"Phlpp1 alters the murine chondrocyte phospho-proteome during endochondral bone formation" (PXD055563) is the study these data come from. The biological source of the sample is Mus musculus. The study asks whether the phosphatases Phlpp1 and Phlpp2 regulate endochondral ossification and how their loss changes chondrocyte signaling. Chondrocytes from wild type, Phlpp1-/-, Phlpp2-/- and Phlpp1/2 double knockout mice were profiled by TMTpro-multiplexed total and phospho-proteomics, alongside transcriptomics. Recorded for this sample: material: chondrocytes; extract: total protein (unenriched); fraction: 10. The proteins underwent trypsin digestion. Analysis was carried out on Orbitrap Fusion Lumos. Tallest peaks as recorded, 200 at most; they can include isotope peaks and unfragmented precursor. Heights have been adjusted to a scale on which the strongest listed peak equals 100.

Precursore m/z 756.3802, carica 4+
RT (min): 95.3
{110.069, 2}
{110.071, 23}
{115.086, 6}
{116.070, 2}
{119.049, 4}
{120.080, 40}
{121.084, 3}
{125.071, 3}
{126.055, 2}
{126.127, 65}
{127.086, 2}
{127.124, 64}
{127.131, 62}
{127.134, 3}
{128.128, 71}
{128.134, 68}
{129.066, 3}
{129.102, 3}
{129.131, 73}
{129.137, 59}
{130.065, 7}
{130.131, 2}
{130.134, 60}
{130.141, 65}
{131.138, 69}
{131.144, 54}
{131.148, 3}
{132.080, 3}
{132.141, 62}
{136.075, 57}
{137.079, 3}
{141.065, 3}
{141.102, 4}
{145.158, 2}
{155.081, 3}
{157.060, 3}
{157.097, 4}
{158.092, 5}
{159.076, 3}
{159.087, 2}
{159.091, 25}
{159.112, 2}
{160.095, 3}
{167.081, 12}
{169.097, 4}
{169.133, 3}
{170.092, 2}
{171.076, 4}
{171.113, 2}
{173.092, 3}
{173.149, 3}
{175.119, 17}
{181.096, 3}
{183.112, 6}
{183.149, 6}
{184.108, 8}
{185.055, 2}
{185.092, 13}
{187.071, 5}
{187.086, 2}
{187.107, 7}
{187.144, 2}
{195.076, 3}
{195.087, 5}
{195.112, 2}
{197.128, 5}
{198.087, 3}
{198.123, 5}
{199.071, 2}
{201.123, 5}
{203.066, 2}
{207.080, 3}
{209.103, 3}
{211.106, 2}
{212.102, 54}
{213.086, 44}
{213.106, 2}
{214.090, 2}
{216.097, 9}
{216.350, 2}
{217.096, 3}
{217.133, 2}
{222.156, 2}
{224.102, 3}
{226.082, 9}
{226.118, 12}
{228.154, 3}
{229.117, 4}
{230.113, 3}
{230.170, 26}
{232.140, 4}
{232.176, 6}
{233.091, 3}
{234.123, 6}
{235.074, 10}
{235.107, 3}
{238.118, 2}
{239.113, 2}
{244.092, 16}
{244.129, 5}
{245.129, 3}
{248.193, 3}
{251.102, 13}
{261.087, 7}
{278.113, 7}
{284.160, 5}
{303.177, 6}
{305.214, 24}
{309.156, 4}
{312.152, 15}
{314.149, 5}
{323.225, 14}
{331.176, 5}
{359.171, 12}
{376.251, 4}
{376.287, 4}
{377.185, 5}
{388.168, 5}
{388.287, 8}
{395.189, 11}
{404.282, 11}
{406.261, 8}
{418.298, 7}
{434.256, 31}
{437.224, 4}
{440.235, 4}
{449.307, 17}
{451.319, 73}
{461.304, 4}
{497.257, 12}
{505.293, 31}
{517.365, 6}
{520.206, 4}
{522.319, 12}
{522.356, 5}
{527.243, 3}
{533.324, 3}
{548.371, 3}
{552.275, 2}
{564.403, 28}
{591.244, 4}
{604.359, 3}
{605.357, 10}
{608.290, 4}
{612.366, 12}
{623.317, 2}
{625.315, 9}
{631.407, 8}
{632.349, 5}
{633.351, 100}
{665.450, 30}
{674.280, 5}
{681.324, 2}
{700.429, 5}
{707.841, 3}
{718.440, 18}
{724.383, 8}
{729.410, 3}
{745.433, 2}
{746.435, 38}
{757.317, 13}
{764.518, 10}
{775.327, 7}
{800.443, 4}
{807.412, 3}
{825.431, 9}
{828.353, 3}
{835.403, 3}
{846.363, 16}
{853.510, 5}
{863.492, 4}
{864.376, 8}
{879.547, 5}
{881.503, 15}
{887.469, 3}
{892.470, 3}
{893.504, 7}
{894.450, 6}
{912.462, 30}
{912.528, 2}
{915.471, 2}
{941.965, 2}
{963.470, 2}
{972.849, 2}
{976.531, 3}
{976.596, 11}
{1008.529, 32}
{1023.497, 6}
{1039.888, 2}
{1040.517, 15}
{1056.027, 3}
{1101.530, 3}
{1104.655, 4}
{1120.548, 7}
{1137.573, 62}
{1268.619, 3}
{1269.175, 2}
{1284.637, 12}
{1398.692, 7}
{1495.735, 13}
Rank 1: (tmtpro)-EAQIFDYNEIPNFPQSTVQGHAGR
Probability: 0.99
Could also be: none
Mods: a TMTpro tag on the N-terminus
Theoretical neutral mass: 3021.4905 Da
Bonds covered: 20 of 23
Fragment ions: 110.071 -> imm. H, 120.080 -> imm. F, 121.084 -> imm. F 13C, 126.127 -> reporter ion, 127.124 -> reporter ion, 127.131 -> reporter ion, 127.134 -> reporter ion, 128.128 -> reporter ion, 128.134 -> reporter ion, 129.066 -> internal AG, 129.131 -> reporter ion, 129.137 -> reporter ion, 130.131 -> reporter ion, 130.134 -> reporter ion, 130.141 -> reporter ion, 131.138 -> reporter ion, 131.144 -> reporter ion, 131.148 -> reporter ion, 132.141 -> reporter ion, 136.075 -> imm. Y, 137.079 -> imm. Y 13C, 158.092 -> y(1)-NH3, 175.119 -> y(1), 183.112 -> internal TV-H2O, 184.108 -> internal PN-CO, 195.087 -> internal GH, 198.087 -> internal QS-H2O, 198.123 -> internal PQ-CO, 201.123 -> internal TV, 209.103 -> internal HA, 212.102 -> internal PN, 213.106 -> internal PN 13C, 216.097 -> internal QS, 217.133 -> internal FP-CO, 226.082 -> internal NE-H2O, 226.118 -> internal PQ, 232.140 -> y(2), 244.092 -> internal NE, 245.129 -> internal FP, 278.113 -> internal YN, 303.177 -> y(3), 305.214 -> cleaved tag, 359.171 -> internal PNF, 406.261 -> a(1), 434.256 -> b(1), 440.235 -> y(4), 497.257 -> y(5), 505.293 -> b(2), 605.357 -> a(3), 608.290 -> y(6)-NH3, 625.315 -> y(6), 633.351 -> b(3), 718.440 -> a(4), 724.383 -> y(7), 729.410 -> b(4)-NH3, 746.435 -> b(4), 825.431 -> y(8), 893.504 -> b(5), 894.450 -> y(9)-H2O, 912.462 -> y(9), 1008.529 -> b(6), 1023.497 -> y(10)-NH3, 1040.517 -> y(10), 1120.548 -> y(11)-NH3, 1137.573 -> y(11), 1268.619 -> b(8)-NH3, 1284.637 -> y(12), 1398.692 -> y(13), 1495.735 -> y(14)